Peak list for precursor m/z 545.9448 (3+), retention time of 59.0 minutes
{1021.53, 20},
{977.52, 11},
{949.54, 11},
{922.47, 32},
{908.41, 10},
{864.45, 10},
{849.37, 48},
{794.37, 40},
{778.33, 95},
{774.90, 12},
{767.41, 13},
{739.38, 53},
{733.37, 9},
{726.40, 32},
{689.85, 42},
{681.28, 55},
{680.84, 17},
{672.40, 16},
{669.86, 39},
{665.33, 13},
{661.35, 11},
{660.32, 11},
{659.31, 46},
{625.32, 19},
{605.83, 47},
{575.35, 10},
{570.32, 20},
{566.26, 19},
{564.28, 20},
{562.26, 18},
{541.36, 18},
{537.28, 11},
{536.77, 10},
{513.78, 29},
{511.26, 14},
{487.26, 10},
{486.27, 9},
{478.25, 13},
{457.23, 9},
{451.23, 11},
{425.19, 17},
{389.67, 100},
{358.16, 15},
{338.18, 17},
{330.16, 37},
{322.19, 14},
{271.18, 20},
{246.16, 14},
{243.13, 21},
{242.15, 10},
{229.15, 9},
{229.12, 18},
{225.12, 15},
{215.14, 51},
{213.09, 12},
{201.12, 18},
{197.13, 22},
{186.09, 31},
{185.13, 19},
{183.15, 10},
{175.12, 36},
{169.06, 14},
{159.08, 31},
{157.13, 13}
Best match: SAVEEVVKETPEYR 0.99
Calculated monoisotopic mass: 1634.8152 Da
Explained intensity: 27%
Backbone bonds with an ion: 11 of 13
Organism: Cricetulus griseus
Neutral mass: 1634.813 Da
Stretches of unproven order: E5-V6, P11-E12
Assigned peaks: 739.38: y12²⁺, 689.85: y11²⁺, 794.37: y6, 175.12: y1, 922.47: y7, 159.08: b2, 1021.53: y8, 564.28: y4, 625.32: y10²⁺, 338.18: y2, 680.84: y11-H2O²⁺, 358.16: int(VEE), 511.26: y8²⁺, 665.33: y5, 774.90: y13²⁺, 536.77: b10²⁺, 457.23: int(VEEV)

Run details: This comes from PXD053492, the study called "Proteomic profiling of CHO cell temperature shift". Source species: Cricetulus griseus. Protease used: trypsin. Mass spectrometer: Orbitrap Eclipse. Fragmentation method: HCD.